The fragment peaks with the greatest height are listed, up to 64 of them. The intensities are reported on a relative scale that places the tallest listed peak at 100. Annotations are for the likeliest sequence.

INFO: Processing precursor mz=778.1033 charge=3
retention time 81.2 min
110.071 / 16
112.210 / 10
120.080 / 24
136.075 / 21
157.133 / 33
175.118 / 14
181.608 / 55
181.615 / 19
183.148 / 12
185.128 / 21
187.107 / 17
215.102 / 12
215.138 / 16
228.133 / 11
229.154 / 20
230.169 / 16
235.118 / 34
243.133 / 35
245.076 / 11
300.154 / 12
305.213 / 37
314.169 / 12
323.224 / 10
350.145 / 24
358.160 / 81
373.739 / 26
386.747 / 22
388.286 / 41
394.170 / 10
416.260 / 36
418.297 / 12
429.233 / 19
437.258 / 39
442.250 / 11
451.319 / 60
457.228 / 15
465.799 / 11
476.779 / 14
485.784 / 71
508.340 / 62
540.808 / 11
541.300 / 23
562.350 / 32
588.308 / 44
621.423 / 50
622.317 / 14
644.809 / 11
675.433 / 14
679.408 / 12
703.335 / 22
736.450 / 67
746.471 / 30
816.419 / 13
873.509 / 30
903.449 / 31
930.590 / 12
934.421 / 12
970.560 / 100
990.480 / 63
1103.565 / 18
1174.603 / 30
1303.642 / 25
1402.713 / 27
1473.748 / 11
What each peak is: 175.118 = y1; 416.260 = y4; 588.308 = y6; 703.335 = y7; 816.419 = y8; 903.449 = y9; 990.480 = y10; 1103.565 = y11; 1174.603 = y12; 1303.642 = y13; 1402.713 = y14; 1473.748 = y15; 185.128 = b2; 314.169 = b3; 746.471 = b4; 373.739 = b4++; 930.590 = b6; 465.799 = b6++; 157.133 = a2; 300.154 = int(AVE); 675.433 = int(IEK(tmtpro)); 305.213 = intact tag
Candidate sequences:
* AIEK(tmtpro)LAVEALSSLDGDLAGR [99%]
Modified residues: a TMTpro tag on K4; Formula: C95[13C]7H175N25[15N]2O34; Calculated monoisotopic mass: 2331.2970 Da; Bond coverage: 15 of 19; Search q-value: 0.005; Source protein: Creatine kinase B-type (CKB, P12277); Taxon: Homo sapiens; Measured neutral mass: 2331.288 Da; Order not fixed by the main ion series: A1-I2, G15-D16, L17-G19

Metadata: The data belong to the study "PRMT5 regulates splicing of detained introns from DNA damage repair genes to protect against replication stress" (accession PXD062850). Sampled organism(s): Homo sapiens. Sample conditions: material: Merkel cell carcinoma cells. Proteins were proteolysed with trypsin. MS2 spectra: HCD, acquired on Orbitrap Eclipse.